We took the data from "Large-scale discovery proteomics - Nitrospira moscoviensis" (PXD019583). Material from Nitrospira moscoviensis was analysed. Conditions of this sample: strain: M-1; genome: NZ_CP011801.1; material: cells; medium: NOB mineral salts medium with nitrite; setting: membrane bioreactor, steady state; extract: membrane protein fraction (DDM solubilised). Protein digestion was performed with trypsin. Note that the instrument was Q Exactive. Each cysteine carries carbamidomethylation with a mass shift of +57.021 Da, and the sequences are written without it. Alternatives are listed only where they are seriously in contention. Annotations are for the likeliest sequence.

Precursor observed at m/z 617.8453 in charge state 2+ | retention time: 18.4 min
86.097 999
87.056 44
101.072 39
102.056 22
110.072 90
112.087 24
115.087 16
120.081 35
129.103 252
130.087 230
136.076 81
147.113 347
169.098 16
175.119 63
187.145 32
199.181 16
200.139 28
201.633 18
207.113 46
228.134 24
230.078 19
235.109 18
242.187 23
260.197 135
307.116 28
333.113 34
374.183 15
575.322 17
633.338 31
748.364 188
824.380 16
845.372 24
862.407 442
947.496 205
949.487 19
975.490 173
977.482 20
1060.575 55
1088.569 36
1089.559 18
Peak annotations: 147.113 -> y1+ +K; 260.197 -> y2+ +I; 235.109 -> b2+ +AY; 633.338 -> b5+ +RLE; 748.364 -> b6+ +D; 862.407 -> b7+ +N; 975.490 -> b8+ +I; 1088.569 -> b9+ +I; 129.103 -> y1-H2O+; 130.087 -> y1-NH3+; 242.187 -> y2-H2O+; 374.183 -> b3-NH3+; 845.372 -> b7-NH3+; 207.113 -> a2+; 947.496 -> a8+; 1060.575 -> a9+; 200.139 -> internal-NI-CO; 228.134 -> internal-NI; 230.078 -> internal-DN; 86.097 -> L/I immonium; 87.056 -> N immonium; 102.056 -> E immonium; 112.087 -> R-NH3 immonium; 136.076 -> Y immonium
ID: AYRLEDNIIK
P(correct): 99%
Mods: none
Theoretical neutral mass: 1233.6717 Da
Backbone bonds with an ion: 6 of 9
From protein: Small ribosomal subunit protein bS6 (rpsF, A0A0K2G8Z5)
Precursor neutral mass: 1233.676 Da